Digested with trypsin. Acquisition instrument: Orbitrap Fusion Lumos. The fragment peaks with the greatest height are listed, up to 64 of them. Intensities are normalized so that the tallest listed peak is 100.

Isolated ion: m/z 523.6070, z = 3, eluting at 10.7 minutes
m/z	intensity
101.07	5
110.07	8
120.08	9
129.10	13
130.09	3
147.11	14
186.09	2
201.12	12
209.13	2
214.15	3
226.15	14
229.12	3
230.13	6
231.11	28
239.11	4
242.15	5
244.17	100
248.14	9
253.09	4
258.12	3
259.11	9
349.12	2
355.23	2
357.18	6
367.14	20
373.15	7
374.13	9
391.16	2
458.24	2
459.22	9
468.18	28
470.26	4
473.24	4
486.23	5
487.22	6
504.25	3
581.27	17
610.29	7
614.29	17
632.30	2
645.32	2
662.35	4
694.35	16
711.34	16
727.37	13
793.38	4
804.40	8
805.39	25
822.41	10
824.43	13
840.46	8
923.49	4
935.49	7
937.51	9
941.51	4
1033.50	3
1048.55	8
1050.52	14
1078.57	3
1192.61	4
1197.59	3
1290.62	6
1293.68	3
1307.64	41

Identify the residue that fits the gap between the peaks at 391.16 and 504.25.
It works out to 113.09, which fits leucine or isoleucine (L/I) (residue mass 113.08).

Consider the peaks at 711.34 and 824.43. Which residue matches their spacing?
The difference is 113.09, which corresponds to leucine or isoleucine (L/I), residue mass 113.08.

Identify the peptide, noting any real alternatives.
1. QFDIQLLTHNDPK (near certain)

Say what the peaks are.
147.11 (y1), 244.17 (y2), 473.24 (y4), 610.29 (y5), 711.34 (y6), 824.43 (y7), 937.51 (y8), 1293.68 (y11), 391.16 (b3), 504.25 (b4), 632.30 (b5), 129.10 (y1-H2O), 130.09 (y1-NH3), 226.15 (y2-H2O), 1048.55 (y9-NH3), 258.12 (b2-H2O), 259.11 (b2-NH3), 373.15 (b3-H2O), 374.13 (b3-NH3), 486.23 (b4-H2O), 487.22 (b4-NH3), 614.29 (b5-H2O), 727.37 (b6-H2O), 840.46 (b7-H2O), 941.51 (b8-H2O), 1078.57 (b9-H2O), 1192.61 (b10-H2O), 1307.64 (b11-H2O), 101.07 (a1), 248.14 (a2), 201.12 (int. DI-CO), 214.15 (int. IQ-CO), 229.12 (int. DI), 239.11 (int. TH), 242.15 (int. IQ), 355.23 (int. IQL), 357.18 (int. DIQ), 367.14 (int. HND), 468.18 (int. THND), 470.26 (int. DIQL), 110.07 (imm H), 120.08 (imm F)

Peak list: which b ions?
b3, b4 and b5.

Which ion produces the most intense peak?
The peak at m/z 244.17 comes from y2, that is, the last 2 residues (PK), charge 1+.

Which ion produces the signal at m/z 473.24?
m/z 473.24 corresponds to y4, i.e. the last 4 residues (NDPK), charge 1+.